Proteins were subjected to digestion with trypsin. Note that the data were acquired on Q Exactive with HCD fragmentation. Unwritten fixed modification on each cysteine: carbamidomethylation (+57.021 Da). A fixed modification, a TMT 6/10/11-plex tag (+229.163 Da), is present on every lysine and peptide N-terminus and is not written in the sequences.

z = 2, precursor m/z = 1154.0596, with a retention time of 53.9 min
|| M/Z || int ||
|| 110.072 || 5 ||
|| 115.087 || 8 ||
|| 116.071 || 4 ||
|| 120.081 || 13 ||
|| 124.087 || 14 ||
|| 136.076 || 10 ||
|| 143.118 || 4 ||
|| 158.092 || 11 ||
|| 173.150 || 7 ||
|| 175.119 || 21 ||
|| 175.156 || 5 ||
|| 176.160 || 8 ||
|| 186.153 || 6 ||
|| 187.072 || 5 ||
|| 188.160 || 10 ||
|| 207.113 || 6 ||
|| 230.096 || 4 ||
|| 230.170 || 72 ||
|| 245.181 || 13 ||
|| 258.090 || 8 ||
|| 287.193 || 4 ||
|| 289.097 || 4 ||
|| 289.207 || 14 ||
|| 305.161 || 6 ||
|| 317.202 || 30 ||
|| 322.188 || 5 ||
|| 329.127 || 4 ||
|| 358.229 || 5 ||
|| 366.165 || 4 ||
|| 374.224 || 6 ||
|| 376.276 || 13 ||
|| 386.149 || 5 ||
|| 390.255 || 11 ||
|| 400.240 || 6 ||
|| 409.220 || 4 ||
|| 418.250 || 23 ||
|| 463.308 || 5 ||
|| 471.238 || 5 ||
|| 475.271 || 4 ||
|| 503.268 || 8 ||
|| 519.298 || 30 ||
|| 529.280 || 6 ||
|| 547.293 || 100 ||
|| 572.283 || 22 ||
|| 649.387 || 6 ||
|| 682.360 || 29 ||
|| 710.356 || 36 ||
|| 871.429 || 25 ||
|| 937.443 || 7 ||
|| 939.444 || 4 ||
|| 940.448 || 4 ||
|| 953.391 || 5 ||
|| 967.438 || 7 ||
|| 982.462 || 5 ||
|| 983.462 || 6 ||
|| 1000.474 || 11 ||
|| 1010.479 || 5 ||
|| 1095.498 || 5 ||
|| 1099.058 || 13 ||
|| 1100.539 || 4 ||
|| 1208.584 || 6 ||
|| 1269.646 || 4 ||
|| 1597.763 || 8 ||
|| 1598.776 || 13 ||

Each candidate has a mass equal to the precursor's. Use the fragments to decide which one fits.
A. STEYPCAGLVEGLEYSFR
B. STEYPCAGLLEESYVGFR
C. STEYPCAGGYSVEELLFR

STEYPCAGLVEGLEYSFR, option A. Series b and y, matched ions: 15 for A, 11 for B and 10 for C.

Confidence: 0.99
Identified fragments: F immonium 120.08; Y immonium 136.08; y1-NH3 158.09; y1 175.12; EG internal 187.07; PC-CO internal 230.10; intact tag 230.17; PC internal 258.09; CAG internal 289.10; a1 289.21; y2-NH3 305.16; b1 317.20; y2 322.19; PCA internal 329.13; PCAG internal 386.15; a2 390.26; b2-H2O 400.24; y3 409.22; b2 418.25; a3 519.30; b3-H2O 529.28; b3 547.29; y4 572.28; a4 682.36; b4 710.36; y7 871.43; a6 939.44; a6 isotope 940.45; b6 967.44; y8-H2O 982.46; y8-H2O isotope 983.46; y8 1000.47; b8 1095.50; b9 1208.58; y11 1269.65; y14 1597.76; y14 isotope 1598.78